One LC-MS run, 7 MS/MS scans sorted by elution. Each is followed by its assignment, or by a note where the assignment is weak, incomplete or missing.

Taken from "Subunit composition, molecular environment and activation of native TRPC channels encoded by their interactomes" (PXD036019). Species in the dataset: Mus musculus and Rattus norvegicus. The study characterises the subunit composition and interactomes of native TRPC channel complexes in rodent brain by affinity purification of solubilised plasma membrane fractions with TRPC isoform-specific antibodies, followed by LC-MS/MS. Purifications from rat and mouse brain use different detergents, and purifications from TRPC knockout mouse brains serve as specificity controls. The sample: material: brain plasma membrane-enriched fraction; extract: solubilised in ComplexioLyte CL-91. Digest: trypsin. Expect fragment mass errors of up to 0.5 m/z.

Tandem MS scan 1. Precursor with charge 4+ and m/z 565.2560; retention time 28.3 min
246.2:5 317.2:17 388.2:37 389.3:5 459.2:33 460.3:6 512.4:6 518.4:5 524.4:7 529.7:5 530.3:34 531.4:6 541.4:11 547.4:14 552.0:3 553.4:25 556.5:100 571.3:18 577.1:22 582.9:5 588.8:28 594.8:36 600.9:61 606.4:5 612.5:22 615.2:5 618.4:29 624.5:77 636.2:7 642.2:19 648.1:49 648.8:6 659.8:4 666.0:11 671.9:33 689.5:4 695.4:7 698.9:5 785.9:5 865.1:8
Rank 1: HSDSGSDSKHEASASSSAAAAAAR
Conf.: fairly high
Elemental formula: C87H140N32O39; Intensity explained: 58%; Taxon: Rattus norvegicus
Explained peaks: y2 at 246.2, y3 at 317.2, y4 at 388.2, y4 iso1 at 389.3, y5 at 459.2, y5 iso1 at 460.3, y6-H2O at 512.4, y6 at 530.3, y6 iso1 at 531.4, b17^3 at 553.4, b6 at 571.3, b18^3 at 577.1, b19^3 at 600.9, b20^3 at 624.5, b21^3 at 648.1, b22^3 at 671.9, b14^2 at 698.9, b16^2 at 785.9, b18^2 at 865.1

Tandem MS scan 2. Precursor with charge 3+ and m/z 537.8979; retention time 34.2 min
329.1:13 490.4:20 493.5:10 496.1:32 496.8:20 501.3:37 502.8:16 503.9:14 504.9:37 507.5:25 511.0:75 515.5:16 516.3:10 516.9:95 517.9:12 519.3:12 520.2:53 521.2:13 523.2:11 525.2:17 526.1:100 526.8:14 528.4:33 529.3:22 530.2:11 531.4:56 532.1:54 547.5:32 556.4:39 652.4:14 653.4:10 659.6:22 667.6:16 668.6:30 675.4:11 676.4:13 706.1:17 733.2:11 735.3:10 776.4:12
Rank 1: M(ox)ESHPHTTC(cam)WPGR
Conf.: high
Elemental formula: C67H98N22O21S2; Intensity explained: 19%
Explained peaks: y3 at 329.1, b4 at 501.3, precursor-H2O^3 at 532.1, y9^2 at 556.4, y11^2 at 668.6, y5 at 675.4, b6 at 735.3, y6 at 776.4

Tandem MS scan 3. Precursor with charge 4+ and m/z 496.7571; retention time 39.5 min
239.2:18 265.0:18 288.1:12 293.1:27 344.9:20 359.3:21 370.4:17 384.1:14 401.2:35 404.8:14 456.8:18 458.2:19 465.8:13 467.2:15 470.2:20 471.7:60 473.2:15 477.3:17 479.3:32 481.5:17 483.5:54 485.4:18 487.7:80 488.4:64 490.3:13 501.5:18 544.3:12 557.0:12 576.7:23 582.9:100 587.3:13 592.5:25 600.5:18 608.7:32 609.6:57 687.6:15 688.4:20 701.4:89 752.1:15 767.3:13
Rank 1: THDKEGVSEAELGGTGLKR
Conf.: high
Elemental formula: C82H138N26O31; Intensity explained: 30%
Explained peaks: b2 at 239.2, y7^2 at 344.9, y9^2 at 465.8, y4 at 473.2, y10^2 at 501.5, y17^3 at 582.9, b11^2 at 592.5, y12^2 at 609.6, y14^2 at 687.6, y7 at 688.4, y15^2 at 752.1, b7 at 767.3

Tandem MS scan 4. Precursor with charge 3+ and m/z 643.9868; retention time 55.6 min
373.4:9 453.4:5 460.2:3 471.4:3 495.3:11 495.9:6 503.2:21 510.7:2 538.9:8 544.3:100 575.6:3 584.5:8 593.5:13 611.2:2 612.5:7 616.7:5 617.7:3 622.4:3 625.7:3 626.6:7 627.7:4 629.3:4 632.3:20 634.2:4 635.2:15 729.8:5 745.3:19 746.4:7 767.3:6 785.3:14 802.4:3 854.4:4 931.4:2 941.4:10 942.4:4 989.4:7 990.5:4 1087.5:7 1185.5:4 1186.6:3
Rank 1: FHGLSSPQSPFPSTPTSR
Conf.: fairly high
Elemental formula: C86H128N24O27; Intensity explained: 59%
Explained peaks: y7^2 at 373.4, y4 at 460.2, b9^2 at 471.4, y9^2 at 495.3, y10^2 at 538.9, y5-NH3 at 544.3, b11-H2O^2 at 584.5, b11^2 at 593.5, b6 at 629.3, y7 at 745.3, y7 iso1 at 746.4, b8 at 854.4, b9 at 941.4, b9 iso1 at 942.4, y9 at 989.4, y9 iso1 at 990.5, b11 at 1185.5

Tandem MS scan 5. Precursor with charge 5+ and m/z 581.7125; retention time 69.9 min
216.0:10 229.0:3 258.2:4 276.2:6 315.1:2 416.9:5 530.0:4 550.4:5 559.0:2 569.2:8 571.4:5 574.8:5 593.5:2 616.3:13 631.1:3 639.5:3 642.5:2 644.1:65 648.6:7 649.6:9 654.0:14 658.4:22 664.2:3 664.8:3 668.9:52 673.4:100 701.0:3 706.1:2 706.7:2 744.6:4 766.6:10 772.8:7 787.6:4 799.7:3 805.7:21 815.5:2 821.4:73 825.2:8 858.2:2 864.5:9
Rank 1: SQVETEDLILKPGVVHVIDIDRGDEK
Conf.: fairly high
Elemental formula: C126H210N34O44; Intensity explained: 23%
Explained peaks: b2 at 216.0, y2-H2O at 258.2, y2 at 276.2, b3 at 315.1, y7^2 at 416.9, y22^3 at 821.4, y15^2 at 825.2, b16-H2O^2 or y23^3 at 864.5

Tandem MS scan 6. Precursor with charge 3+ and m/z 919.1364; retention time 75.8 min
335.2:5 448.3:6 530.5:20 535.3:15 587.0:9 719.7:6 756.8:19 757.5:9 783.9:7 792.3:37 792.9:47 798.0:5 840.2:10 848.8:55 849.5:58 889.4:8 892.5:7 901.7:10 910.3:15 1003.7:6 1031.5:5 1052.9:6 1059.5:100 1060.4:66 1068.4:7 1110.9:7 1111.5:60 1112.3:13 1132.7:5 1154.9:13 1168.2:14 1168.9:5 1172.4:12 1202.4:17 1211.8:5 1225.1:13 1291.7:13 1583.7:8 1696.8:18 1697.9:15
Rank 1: APSAGVDGPLALYGWGALPAENISLC(cam)R
Conf.: low
Explained peaks: y2 at 335.2, y3 at 448.3, y9^2 at 530.5, y4 at 535.3, y10^2 at 587.0, b16^2 at 756.8, b17^2 at 792.3, b18-H2O^2 at 840.2, b18^2 at 848.8, y16-H2O^2 or y16-NH3^2 at 901.7, y16^2 at 910.3, b12-H2O at 1031.5, y9 at 1059.5, y9 iso1 at 1060.4, b23^2 at 1111.5, b24^2 at 1154.9, y10 at 1172.4, b25-H2O^2 at 1202.4, b17 at 1583.7, b18 at 1696.8, b18 iso1 at 1697.9

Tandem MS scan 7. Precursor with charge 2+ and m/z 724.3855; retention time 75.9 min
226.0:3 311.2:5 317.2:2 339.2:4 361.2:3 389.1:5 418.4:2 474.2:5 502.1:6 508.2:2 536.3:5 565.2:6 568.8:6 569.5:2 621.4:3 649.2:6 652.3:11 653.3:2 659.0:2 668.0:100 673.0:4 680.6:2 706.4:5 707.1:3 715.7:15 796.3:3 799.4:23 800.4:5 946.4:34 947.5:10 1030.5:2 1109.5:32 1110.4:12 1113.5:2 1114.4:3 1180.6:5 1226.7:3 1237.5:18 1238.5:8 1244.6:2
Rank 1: LPGAYFFSFTLGK
Conf.: high
Elemental formula: C73H102N14O17; Intensity explained: 83%
Explained peaks: a4 at 311.2, y3 at 317.2, b4 at 339.2, y4 at 418.4, a5 at 474.2, b5 at 502.1, y5 at 565.2, b6 at 649.2, y6 at 652.3, y6 iso1 at 653.3, y12^2 at 668.0, b7 at 796.3, y7 at 799.4, y7 iso1 at 800.4, y8 at 946.4, y8 iso1 at 947.5, b9 at 1030.5, y9 at 1109.5, y9 iso1 at 1110.4, b10-H2O at 1113.5, y10 at 1180.6, b11-H2O at 1226.7, y11 at 1237.5, y11 iso1 at 1238.5, b11 at 1244.6